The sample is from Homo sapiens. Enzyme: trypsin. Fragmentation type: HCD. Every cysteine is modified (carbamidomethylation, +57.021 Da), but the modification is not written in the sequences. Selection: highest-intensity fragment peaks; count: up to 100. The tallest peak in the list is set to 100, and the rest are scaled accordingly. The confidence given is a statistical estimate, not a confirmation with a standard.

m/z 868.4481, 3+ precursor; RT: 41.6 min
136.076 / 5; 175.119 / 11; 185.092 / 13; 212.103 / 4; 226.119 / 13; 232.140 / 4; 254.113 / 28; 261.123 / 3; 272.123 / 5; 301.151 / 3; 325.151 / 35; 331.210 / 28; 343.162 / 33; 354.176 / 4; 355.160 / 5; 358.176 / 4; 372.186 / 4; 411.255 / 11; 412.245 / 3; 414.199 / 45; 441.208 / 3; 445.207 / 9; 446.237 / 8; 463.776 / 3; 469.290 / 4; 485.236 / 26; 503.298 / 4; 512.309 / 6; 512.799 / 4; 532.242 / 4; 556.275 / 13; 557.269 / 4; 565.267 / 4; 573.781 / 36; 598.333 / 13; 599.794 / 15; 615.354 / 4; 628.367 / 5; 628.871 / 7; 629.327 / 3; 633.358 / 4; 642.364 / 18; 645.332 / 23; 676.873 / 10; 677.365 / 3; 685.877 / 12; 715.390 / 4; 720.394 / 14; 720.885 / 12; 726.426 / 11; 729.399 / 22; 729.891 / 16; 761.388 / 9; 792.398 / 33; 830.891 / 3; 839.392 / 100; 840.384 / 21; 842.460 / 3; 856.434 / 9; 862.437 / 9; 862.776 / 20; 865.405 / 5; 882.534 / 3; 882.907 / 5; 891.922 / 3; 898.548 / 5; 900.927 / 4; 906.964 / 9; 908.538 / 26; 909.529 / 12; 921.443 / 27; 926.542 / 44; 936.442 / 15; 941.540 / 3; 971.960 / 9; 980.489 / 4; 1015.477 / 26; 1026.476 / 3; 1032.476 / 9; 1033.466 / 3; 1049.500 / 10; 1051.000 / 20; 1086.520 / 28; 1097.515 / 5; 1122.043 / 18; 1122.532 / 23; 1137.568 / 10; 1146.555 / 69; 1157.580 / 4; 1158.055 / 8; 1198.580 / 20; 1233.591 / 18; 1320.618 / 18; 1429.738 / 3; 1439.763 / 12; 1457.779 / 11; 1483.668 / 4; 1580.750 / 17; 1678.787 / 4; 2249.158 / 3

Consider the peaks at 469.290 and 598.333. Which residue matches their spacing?
That is a gap of 129.043, so it matches glutamate (E) (residue mass 129.043).

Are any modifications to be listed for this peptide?
Negative.

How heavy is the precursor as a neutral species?
Mass (neutral) 2602.322 Da, computed as (m/z − 1.00728) × 3.

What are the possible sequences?
ARLQEKLSPPYSSPQEFAQDVGR (0.99)

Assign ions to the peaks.
175.12 = y1, 232.14 = y2, 331.21 = y3, 446.24 = y4, 645.33 = y6, 792.40 = y7, 921.44 = y8, 1049.50 = y9, 1146.56 = y10, 573.78 = y10²⁺, 1233.59 = y11, 1320.62 = y12, 1483.67 = y13, 1580.75 = y14, 839.39 = y15²⁺, 882.91 = y16²⁺, 469.29 = b4, 598.33 = b5, 726.43 = b6, 926.54 = b8, 463.78 = b8²⁺, 642.36 = b11²⁺, 685.88 = b12²⁺, 1457.78 = b13, 729.40 = b13²⁺, 557.27 = y5-NH3, 1032.48 = y9-NH3, 565.27 = y10-NH3²⁺, 830.89 = y15-NH3²⁺, 411.26 = b7-H2O²⁺, 908.54 = b8-H2O, 503.30 = b9-H2O²⁺, 633.36 = b11-H2O²⁺, 676.87 = b12-H2O²⁺, 677.37 = b12-NH3²⁺, 1439.76 = b13-H2O, 720.39 = b13-H2O²⁺, 720.89 = b13-NH3²⁺, 898.55 = a8, 862.44 = precursor-H2O³⁺, 862.78 = precursor-NH3³⁺, 185.09 = internal SP, 226.12 = internal PQ, 254.11 = internal SSP-H2O, 261.12 = internal PY, 272.12 = internal SSP, 343.16 = internal QDV, 355.16 = internal PQE, 358.18 = internal PPY, 414.20 = internal AQDV, 445.21 = internal SPPY, 532.24 = internal PPYSS, 136.08 = Y immonium